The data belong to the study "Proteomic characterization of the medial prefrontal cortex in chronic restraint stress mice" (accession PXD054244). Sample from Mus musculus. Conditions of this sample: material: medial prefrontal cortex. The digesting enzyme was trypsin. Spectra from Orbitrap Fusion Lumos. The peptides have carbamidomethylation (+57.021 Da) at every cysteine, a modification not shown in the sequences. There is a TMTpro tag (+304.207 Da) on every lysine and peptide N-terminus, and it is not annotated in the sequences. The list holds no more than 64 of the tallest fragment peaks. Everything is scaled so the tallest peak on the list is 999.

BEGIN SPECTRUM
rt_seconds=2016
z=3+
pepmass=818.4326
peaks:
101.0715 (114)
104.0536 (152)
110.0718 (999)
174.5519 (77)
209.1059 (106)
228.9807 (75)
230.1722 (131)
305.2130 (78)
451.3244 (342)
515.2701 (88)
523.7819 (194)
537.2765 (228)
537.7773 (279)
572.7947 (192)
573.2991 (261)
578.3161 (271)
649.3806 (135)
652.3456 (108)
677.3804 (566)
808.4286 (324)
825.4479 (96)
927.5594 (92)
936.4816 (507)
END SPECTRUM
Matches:
  SGEVMQHAWVEGNSSVK	90%
Modifications: only the fixed ones
Elemental formula: C94[13C]14H171N25[15N]4O33S
Calculated mass: 2452.2666 Da
Matched intensity: 80%
Cleavages seen: 7 of 16
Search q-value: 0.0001
Protein match: Diacylglycerol kinase gamma (Dgkg, Q91WG7)
Residues: 328-344
Measured neutral mass: 2452.276 Da
Order not shown by the fragments: S1-E3, W9-V16
Interpreted peaks: immonium H (110.07), b4+ (677.38), b6+ (936.48), y1+ (451.32), b5+ (808.43), b7++ isotope (537.78), b3+ (578.32), b8++ isotope (573.30), b7++ (537.28), b8++ (572.79), immonium M (104.05), immonium Q (101.07), internal-HA (209.11)